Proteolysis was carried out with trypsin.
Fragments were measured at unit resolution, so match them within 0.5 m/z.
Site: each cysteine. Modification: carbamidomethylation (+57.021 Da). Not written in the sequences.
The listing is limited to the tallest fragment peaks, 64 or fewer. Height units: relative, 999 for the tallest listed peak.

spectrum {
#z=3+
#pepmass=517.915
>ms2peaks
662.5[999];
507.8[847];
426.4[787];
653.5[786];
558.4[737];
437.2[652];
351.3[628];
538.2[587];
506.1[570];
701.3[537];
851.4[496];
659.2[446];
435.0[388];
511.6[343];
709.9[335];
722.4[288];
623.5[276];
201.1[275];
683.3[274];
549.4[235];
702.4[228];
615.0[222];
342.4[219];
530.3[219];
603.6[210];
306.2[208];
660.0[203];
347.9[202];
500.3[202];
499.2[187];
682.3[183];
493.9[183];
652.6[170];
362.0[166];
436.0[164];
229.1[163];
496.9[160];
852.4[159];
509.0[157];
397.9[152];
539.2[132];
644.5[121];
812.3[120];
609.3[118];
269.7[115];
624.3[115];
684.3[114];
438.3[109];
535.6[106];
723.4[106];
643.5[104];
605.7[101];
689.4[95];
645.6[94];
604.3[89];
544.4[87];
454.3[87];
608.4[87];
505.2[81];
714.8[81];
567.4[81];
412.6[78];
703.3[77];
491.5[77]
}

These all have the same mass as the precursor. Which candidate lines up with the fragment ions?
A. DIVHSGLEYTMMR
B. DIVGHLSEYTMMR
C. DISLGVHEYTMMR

(A)

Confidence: firm
Fragment assignments: 306.2: y2, 437.2: y3, 538.2: y4, 269.7: y4^2+, 701.3: y5, 351.3: y5^2+, 544.4: y9^2+, 662.5: y11^2+, 229.1: b2, 609.3: b6, 722.4: b7, 362.0: b7^2+, 851.4: b8, 426.4: b8^2+, 507.8: b9^2+, 558.4: b10^2+, 689.4: b12^2+, 683.3: y5-18, 201.1: a2, 438.3: y3 13C, 539.2: y4 13C, 702.4: y5 13C, 723.4: b7 13C, 852.4: b8 13C